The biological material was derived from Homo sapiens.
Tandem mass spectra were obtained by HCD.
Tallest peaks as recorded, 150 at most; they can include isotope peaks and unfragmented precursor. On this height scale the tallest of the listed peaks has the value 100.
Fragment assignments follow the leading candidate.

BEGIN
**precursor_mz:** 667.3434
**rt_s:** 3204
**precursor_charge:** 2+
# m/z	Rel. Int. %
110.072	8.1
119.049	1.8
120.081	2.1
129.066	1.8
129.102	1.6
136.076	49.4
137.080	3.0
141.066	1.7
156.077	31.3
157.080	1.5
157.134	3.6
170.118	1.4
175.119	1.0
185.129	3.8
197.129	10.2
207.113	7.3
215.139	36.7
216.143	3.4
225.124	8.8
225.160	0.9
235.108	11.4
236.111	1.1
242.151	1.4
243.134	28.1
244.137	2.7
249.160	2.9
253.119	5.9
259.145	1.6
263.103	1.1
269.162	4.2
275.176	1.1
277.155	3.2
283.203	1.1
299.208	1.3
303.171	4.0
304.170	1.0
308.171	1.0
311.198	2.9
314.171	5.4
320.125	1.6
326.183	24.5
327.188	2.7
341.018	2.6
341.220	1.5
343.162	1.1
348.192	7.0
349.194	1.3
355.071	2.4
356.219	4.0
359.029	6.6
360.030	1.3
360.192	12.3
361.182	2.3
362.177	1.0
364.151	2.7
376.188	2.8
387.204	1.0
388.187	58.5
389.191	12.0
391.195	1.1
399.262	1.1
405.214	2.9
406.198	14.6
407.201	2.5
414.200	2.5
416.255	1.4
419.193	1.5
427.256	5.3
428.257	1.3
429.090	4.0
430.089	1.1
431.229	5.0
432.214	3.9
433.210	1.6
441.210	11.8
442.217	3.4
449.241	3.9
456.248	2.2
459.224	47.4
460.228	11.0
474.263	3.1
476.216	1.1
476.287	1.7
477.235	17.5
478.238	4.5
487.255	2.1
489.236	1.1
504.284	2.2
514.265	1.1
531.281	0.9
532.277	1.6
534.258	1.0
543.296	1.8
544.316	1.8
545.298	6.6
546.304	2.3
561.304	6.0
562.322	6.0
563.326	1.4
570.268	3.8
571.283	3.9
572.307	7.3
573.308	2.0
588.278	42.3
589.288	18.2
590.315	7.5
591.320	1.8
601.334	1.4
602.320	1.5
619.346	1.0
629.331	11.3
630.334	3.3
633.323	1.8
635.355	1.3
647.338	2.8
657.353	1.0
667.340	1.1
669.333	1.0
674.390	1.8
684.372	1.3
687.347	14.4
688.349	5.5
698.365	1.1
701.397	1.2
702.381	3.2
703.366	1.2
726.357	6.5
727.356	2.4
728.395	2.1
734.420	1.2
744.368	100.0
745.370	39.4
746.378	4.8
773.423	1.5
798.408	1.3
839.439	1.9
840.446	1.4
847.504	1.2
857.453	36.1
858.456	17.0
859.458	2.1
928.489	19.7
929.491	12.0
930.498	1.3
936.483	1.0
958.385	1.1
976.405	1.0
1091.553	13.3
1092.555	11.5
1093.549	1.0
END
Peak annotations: 156.077 (y1 +H) | 269.162 (y2 +L) | 326.183 (y3 +G) | 441.210 (y4 +D) | 588.278 (y5 +F) | 687.347 (y6 +V) | 744.368 (y7 +G) | 857.453 (y8 +L) | 928.489 (y9 +A) | 1091.553 (y10 +Y) | 243.134 (b2 +EL) | 406.198 (b3 +Y) | 477.235 (b4 +A) | 590.315 (b5 +L) | 647.338 (b6 +G) | 308.171 (y3-H2O) | 570.268 (y5-H2O) | 669.333 (y6-H2O) | 726.357 (y7-H2O) | 839.439 (y8-H2O) | 225.124 (b2-H2O) | 388.187 (b3-H2O) | 459.224 (b4-H2O) | 572.307 (b5-H2O) | 629.331 (b6-H2O) | 728.395 (b7-H2O) | 215.139 (a2) | 449.241 (a4) | 562.322 (a5) | 619.346 (a6) | 667.340 (precursor++) | 157.134 (int(AL-CO)) | 185.129 (int(AL)) | 207.113 (int(YA-CO)) | 235.108 (int(YA)) | 242.151 (int(ALG)) | 249.160 (int(LY-CO)) | 263.103 (int(FD)) | 277.155 (int(LY)) | 320.125 (int(FDG)) | 341.220 (int(ALGV)) | 348.192 (int(LYA)) | 405.214 (int(YALG)) | 419.193 (int(GVFD)) | 433.210 (int(FDGL)) | 110.072 (immonium H) | 120.081 (immonium F) | 136.076 (immonium Y) | 137.080 (immonium Y isotope) | 157.080 (y1 isotope) | 216.143 (a2 isotope) | 236.111 (int(YA) isotope) | 244.137 (b2 isotope) | 327.188 (y3 isotope) | 349.194 (int(LYA) isotope) | 389.191 (b3-H2O isotope) | 407.201 (b3 isotope) | 442.217 (y4 isotope) | 460.228 (b4-H2O isotope) | 478.238 (b4 isotope) | 563.326 (a5 isotope) | 573.308 (b5-H2O isotope) | 591.320 (b5 isotope) | 630.334 (b6-H2O isotope) | 688.349 (y6 isotope) | 727.356 (y7-H2O isotope) | 745.370 (y7 isotope) | 746.378 (y7 2nd isotope) | 840.446 (y8-H2O isotope) | 858.456 (y8 isotope) | 859.458 (y8 2nd isotope) | 929.491 (y9 isotope) | 930.498 (y9 2nd isotope) | 1092.555 (y10 isotope) | 1093.549 (y10 2nd isotope)
Top hit: ELYALGVFDGLH (99%)
PTMs: none
Monoisotopic mass: 1332.6714 Da
Mass error: +0.6 ppm
Bonds covered: 10 of 11
Species: Homo sapiens
Measured neutral mass: 1332.672 Da